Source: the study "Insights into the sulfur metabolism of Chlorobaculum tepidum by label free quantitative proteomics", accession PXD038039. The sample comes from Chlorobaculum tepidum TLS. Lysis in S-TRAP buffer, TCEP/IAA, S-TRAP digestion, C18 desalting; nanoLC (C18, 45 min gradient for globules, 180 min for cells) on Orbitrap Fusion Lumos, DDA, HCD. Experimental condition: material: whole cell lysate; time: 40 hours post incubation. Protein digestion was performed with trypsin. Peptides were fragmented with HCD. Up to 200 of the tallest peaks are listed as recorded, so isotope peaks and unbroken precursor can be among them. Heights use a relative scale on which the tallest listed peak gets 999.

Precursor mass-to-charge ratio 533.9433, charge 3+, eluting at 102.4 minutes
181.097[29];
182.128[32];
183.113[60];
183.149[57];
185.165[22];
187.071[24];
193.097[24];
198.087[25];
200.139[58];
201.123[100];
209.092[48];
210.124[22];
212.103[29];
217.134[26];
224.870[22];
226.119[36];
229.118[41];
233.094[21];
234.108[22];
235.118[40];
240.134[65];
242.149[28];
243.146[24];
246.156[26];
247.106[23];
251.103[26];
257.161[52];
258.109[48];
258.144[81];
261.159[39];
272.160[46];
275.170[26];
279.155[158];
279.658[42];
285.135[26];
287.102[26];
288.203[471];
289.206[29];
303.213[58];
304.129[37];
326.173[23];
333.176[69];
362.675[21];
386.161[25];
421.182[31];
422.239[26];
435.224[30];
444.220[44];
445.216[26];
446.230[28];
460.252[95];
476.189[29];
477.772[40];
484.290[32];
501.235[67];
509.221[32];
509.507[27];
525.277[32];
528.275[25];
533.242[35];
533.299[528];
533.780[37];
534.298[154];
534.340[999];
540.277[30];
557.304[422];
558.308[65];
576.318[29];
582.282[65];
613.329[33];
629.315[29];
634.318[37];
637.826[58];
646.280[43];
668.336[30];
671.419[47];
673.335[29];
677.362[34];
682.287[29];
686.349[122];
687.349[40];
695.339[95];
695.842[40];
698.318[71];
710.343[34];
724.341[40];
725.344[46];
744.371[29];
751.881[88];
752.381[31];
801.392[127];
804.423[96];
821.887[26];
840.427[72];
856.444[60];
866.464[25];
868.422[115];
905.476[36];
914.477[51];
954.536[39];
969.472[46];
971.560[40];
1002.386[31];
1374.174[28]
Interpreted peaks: 288.203 is y2 +IR; 460.252 is y4 +GD; 557.304 is y5 +P; 279.155 is y5^2; 686.349 is y6 +E; 243.146 is b2 +NK; 484.290 is b4 +LQ; 613.329 is b5 +E; 744.371 is b6 +M; 801.392 is b7 +G; 914.477 is b8 +I; 540.277 is y5-17; 668.336 is y6-18; 226.119 is b2-17; 279.658 is y5^2 isotope; 289.206 is y2 isotope; 558.308 is y5 isotope; 687.349 is y6 isotope
Candidate: NKLQEMGIEPGDIR (high)
PTMs: none
Chemical formula: C67H114N20O23S
Precursor mass error: -0.4 ppm
Share of listed intensity explained: 27%
Backbone bonds with an ion: 9 of 13
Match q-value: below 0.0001
Protein: Phenylacetate-coenzyme A ligase (paaK, Q8KG56)
Taxon: Chlorobaculum tepidum
Observed mass: 1598.808 Da
Residues the ladder does not order: N1-K2, L3-Q4, G11-D12, I13-R14